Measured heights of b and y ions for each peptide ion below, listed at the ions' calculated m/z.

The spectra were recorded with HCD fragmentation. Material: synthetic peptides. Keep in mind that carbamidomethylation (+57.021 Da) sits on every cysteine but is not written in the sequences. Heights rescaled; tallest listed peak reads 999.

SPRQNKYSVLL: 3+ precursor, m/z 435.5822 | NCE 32
132.102 <999> <y1>;
185.092 <30> <b2>;
245.186 <190> <y2>;
341.193 <70> <b3>;
356.198 <150> <b6++>;
437.730 <220> <b7++>;
469.252 <60> <b4>;
481.246 <300> <b8++>;
530.780 <370> <b9++>;
583.295 <340> <b5>;
587.322 <70> <b10++>;
711.390 <320> <b6>;
874.453 <120> <b7>;
961.485 <50> <b8>

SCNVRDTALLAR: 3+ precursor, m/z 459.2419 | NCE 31
175.119 <210> <y1>;
180.124 <10> <y3++>;
236.666 <20> <y4++>;
246.156 <110> <y2>;
248.070 <120> <b2>;
359.240 <260> <y3>;
417.182 <20> <b7++>;
458.272 <100> <y8++>;
472.324 <260> <y4>;
507.806 <180> <y9++>;
543.361 <90> <y5>;
564.828 <999> <y10++>;
617.282 <10> <b5>;
644.409 <40> <y6>;
644.843 <260> <y11++>;
732.309 <10> <b6>;
759.436 <40> <y7>;
833.357 <20> <b7>;
904.394 <80> <b8>;
1017.478 <10> <b9>

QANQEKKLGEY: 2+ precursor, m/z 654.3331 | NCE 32
182.081 <358> <y1>;
200.103 <313> <b2>;
311.124 <60> <y2>;
314.146 <313> <b3>;
368.145 <104> <y3>;
470.764 <45> <b8++>;
481.229 <75> <y4>;
497.764 <60> <y8++>;
554.785 <999> <y9++>;
563.796 <432> <b10++>;
571.247 <89> <b5>;
590.304 <313> <y10++>;
609.324 <507> <y5>;
737.419 <432> <y6>;
827.437 <104> <b7>;
866.462 <239> <y7>;
940.521 <89> <b8>;
994.520 <119> <y8>;
997.543 <60> <b9>;
1108.563 <283> <y9>

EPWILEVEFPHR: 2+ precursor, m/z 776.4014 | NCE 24
175.119 <93> <y1>;
227.103 <23> <b2>;
312.178 <46> <y2>;
409.231 <511> <y3>;
413.182 <116> <b3>;
513.772 <46> <y8++>;
526.266 <186> <b4>;
556.299 <372> <y4>;
570.314 <70> <y9++>;
639.350 <139> <b5>;
663.354 <232> <y10++>;
685.342 <441> <y5>;
711.880 <139> <y11++>;
768.393 <209> <b6>;
784.410 <488> <y6>;
867.461 <70> <b7>;
913.453 <767> <y7>;
996.504 <93> <b8>;
1026.537 <999> <y8>;
1139.621 <186> <y9>;
1143.572 <46> <b9>;
1325.700 <70> <y10>

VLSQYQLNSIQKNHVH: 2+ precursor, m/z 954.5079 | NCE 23
156.077 <170> <y1>;
213.160 <40> <b2>;
255.145 <120> <y2>;
392.204 <70> <y3>;
428.250 <30> <b4>;
506.247 <60> <y4>;
591.314 <50> <b5>;
634.342 <80> <y5>;
659.355 <20> <y11++>;
719.372 <60> <b6>;
740.886 <70> <y12++>;
762.401 <110> <y6>;
804.916 <70> <y13++>;
827.439 <350> <b14++>;
832.456 <60> <b7>;
848.432 <340> <y14++>;
875.485 <40> <y7>;
876.973 <999> <b15++>;
904.974 <30> <y15++>;
946.499 <739> <b8>;
962.517 <90> <y8>;
1033.531 <30> <b9>;
1076.560 <160> <y9>;
1146.615 <30> <b10>;
1189.644 <110> <y10>;
1274.674 <40> <b11>;
1317.702 <50> <y11>;
1480.766 <40> <y12>;
1516.812 <30> <b13>;
1653.871 <40> <b14>;
1752.939 <40> <b15>

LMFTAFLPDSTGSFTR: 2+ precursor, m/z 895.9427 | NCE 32
175.119 <50> <y1>;
245.132 <160> <b2>;
392.200 <40> <b3>;
484.228 <30> <y9++>;
493.248 <50> <b4>;
564.285 <50> <b5>;
567.289 <30> <y5>;
668.336 <20> <y6>;
711.353 <50> <b6>;
755.368 <230> <y7>;
870.395 <40> <y8>;
967.448 <999> <y9>;
1080.532 <290> <y10>;
1227.600 <270> <y11>;
1298.638 <120> <y12>;
1399.685 <90> <y13>;
1546.754 <40> <y14>

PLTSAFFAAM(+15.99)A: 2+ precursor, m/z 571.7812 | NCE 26
211.144 <170> <b2>;
237.090 <999> <y2>;
308.127 <370> <y3>;
312.192 <150> <b3>;
379.165 <240> <y4>;
399.224 <80> <b4>;
470.261 <170> <b5>;
526.233 <290> <y5>;
617.329 <360> <b6>;
764.398 <280> <b7>;
835.435 <340> <b8>;
906.472 <569> <b9>